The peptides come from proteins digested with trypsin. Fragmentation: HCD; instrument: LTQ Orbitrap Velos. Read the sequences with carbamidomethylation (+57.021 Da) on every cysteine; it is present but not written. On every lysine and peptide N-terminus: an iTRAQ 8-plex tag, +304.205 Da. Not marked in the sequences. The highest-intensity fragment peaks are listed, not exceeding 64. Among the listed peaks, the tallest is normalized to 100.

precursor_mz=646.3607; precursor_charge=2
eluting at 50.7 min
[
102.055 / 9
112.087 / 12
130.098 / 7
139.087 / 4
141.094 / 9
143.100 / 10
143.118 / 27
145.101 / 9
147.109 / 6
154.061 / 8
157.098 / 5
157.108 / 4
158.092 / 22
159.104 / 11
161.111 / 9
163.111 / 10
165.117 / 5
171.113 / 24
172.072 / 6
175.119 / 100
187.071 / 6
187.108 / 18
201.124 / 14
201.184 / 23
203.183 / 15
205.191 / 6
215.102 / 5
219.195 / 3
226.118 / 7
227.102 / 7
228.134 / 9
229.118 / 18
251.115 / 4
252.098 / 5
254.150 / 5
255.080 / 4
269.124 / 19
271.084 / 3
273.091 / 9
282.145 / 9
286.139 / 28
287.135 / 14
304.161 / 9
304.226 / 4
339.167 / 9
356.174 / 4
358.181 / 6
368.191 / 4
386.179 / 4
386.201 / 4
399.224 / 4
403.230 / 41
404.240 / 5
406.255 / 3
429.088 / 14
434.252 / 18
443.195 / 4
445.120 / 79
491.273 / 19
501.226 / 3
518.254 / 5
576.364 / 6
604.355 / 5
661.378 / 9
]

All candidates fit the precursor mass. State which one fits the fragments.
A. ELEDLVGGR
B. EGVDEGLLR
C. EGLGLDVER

Answer: C, EGLGLDVER. Compare the matched b and y ions: 2 for A, 3 for B and 8 for C.

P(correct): 0.99
Annotated peaks:
| m/z | ion |
|---|---|
| 175.119 | y1 |
| 304.161 | y2 |
| 403.230 | y3 |
| 518.254 | y4 |
| 434.252 | b1 |
| 491.273 | b2 |
| 604.355 | b3 |
| 661.378 | b4 |
| 157.108 | y1-H2O |
| 158.092 | y1-NH3 |
| 287.135 | y2-NH3 |
| 386.201 | y3-NH3 |
| 501.226 | y4-NH3 |
| 251.115 | y4-NH3^2+ |
| 406.255 | a1 |
| 576.364 | a3 |
| 228.134 | internal GLG |
| 286.139 | internal GLD |
| 399.224 | internal LGLD |
| 102.055 | imm(E) |
| 112.087 | imm(R-NH3) |
| 404.240 | y3 13C |